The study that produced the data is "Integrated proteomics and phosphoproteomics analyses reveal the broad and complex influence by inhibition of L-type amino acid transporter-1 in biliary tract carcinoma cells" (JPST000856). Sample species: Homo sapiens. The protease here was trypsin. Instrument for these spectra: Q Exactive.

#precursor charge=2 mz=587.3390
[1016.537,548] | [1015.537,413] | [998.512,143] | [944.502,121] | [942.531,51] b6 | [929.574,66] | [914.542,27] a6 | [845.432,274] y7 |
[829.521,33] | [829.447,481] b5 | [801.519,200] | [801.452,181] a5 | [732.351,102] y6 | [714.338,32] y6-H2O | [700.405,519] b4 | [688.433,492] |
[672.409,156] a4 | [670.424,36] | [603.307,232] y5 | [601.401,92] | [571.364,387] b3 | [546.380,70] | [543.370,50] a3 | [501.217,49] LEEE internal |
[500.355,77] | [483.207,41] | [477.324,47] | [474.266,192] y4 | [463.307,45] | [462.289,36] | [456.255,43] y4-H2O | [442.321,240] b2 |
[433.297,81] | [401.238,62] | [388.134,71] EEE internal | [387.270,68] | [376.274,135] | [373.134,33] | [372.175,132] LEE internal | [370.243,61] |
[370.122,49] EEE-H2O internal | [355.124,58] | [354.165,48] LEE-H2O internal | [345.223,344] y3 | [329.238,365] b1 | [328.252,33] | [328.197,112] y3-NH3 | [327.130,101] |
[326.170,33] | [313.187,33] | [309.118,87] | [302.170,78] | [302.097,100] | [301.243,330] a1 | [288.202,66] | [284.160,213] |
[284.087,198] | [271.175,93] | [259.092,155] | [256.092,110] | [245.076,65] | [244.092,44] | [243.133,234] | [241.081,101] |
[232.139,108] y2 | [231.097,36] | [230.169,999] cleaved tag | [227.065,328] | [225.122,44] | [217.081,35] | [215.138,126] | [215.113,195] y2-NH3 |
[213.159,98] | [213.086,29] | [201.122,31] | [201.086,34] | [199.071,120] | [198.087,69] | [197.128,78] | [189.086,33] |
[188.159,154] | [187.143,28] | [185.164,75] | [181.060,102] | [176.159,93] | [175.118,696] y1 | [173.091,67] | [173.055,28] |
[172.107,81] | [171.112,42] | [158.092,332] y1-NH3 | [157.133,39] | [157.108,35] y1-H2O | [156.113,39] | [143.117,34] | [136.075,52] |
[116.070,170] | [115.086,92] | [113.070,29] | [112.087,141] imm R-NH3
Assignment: [TMT6plex]-VLEEELGR
Confidence: very high, 99%
Modifications: a TMT 6/10/11-plex tag on the N-terminus
Calculated monoisotopic mass: 1172.6604 Da
Precursor mass error: +2.6 ppm
Explained intensity: 50%
Backbone bonds with an ion: 7 of 7
Source protein: Atypical kinase COQ8B, mitochondrial (COQ8B, Q96D53)
Order not shown by the fragments: none